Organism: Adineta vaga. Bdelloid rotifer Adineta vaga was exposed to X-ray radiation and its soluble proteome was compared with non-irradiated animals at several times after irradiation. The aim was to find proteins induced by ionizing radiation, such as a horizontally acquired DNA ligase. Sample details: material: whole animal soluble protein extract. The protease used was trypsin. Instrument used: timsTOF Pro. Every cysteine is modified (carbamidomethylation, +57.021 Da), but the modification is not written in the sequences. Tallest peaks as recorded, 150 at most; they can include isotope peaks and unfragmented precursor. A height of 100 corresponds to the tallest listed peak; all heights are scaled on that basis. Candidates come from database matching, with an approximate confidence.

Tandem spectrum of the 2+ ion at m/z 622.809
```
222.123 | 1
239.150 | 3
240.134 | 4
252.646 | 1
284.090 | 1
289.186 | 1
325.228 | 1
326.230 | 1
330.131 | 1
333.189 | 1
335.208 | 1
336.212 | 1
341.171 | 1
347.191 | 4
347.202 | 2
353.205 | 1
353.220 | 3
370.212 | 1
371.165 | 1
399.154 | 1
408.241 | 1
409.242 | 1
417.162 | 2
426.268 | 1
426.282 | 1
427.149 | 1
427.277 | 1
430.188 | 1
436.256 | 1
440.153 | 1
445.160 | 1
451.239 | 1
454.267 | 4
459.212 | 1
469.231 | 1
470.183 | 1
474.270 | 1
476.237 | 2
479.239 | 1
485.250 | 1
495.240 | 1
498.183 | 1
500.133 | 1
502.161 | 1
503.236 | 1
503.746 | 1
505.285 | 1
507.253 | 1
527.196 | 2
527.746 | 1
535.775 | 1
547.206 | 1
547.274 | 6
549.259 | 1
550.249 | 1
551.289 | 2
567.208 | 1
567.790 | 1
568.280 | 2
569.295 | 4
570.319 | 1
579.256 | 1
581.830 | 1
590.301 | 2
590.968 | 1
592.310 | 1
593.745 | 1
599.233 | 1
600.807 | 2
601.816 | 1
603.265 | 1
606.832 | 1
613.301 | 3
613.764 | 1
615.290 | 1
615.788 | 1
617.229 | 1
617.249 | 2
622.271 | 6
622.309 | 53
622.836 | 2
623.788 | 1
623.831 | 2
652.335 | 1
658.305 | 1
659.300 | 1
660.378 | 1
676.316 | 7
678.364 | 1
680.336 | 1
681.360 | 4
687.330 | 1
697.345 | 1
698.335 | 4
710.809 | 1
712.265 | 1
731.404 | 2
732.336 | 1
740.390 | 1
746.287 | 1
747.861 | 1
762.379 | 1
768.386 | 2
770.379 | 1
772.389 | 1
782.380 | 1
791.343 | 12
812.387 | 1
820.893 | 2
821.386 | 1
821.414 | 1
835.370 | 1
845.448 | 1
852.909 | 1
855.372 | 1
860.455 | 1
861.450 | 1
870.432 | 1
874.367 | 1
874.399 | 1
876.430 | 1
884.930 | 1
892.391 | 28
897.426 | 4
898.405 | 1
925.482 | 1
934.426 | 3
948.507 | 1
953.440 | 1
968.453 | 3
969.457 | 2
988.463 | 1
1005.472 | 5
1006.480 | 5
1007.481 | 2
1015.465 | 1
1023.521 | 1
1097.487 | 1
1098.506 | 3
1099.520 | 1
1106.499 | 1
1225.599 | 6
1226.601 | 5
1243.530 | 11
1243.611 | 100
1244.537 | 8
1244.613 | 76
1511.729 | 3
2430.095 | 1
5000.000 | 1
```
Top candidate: [-17.0265]-QKITDEAEAEK
Conf.: firm, 99%
Elemental formula: C52H85N13O22 | Theoretical neutral mass: 1243.5932 Da
Ion assignments:
347.191,y3
476.237,y4
547.274,y5
676.316,y6
791.343,y7
892.391,y8
1005.472,y9
503.236,y9^2
240.134,b2
353.220,b3
454.267,b4
569.295,b5
698.335,b6
898.405,b8
1098.506,b10
459.212,y4-NH3
658.305,y6-H2O
222.123,b2-H2O
335.208,b3-H2O
436.256,b4-H2O
551.289,b5-H2O
325.228,a3
330.131,int EAE
417.162,int TDEA
445.160,int DEAE
1006.480,y9 M+1
1007.481,y9 M+2
Probably co-isolated: VKEVSSGASYEANKEAAK/3 at m/z 623.32, with y3 289.186, y7 731.404, y8 860.455, y15 1511.729